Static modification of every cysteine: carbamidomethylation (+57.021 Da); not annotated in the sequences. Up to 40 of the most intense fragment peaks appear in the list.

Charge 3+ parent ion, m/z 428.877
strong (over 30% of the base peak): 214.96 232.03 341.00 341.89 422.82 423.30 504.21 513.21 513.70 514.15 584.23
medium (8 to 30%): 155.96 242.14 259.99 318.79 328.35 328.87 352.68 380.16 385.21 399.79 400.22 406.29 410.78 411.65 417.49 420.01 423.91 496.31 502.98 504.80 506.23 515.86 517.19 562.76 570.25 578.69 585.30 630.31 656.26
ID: CVEQLANWHK [98%]
Matched intensity: 37%; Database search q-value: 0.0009; Source protein: Alpha-galactosidase (melA, P06720); Location: 299-308; Stretches of unproven order: E3-Q4, N7-K10
Peak assignments: 232.03 (a2+) | 242.14 (b2-H2O+) | 259.99 (b2+) | 328.35 (y5++) | 422.82 (precursor-H2O+++) | 513.21 (y8++) | 517.19 (b4+) | 562.76 (y9++) | 584.23 (y4+) | 585.30 (y4+ 13C) | 630.31 (b5+)

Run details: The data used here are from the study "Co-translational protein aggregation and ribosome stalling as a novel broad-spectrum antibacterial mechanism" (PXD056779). Organism: Escherichia coli. The sample: material: cells. Digestion enzyme: trypsin. Instrument of acquisition: LTQ Orbitrap Elite. The fragment scans are low resolution (about ±0.5 m/z).